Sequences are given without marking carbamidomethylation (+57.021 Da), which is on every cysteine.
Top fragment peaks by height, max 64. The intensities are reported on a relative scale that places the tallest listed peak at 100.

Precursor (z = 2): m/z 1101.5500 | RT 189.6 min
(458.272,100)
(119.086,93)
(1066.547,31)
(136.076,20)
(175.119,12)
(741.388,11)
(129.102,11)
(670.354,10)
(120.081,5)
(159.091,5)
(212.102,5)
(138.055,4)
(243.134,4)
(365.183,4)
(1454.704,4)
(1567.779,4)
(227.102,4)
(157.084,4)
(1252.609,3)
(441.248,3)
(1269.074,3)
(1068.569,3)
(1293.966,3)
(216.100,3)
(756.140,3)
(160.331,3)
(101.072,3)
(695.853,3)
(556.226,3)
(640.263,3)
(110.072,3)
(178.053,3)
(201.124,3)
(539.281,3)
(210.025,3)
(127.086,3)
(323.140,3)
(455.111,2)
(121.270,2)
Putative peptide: ATGYLELSN(deam)WPEVAPDPSVR
Confidence in the match: about even
Close rivals: ATGYLELSNWPEVAPDPSVR at M+1 [less likely]
A deamidated peptide is hard to tell from a heavier isotope of the unmodified one.
Protein's organism: Homo sapiens
What each peak is (top candidate):
175.12,y1 +R
458.27,y4 +PSV
670.35,y6 +PD
741.39,y7 +A
1066.55,y10 +PEV
1454.70,y13 +SN(deam)W
1567.78,y14 +L
441.25,y4-17
212.10,b3-18
201.12,int(LS)
227.10,int(PE)
243.13,int(LE)
136.08,Imm-Y
159.09,Imm-W

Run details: Sample origin: Homo sapiens. The sample: material: peripheral blood mononuclear cells; treatment: untreated control; extract: cytoplasmic proteins; method: LC-MS/MS, Q Exactive. Proteins were cut into peptides with trypsin. Spectra were acquired by HCD fragmentation.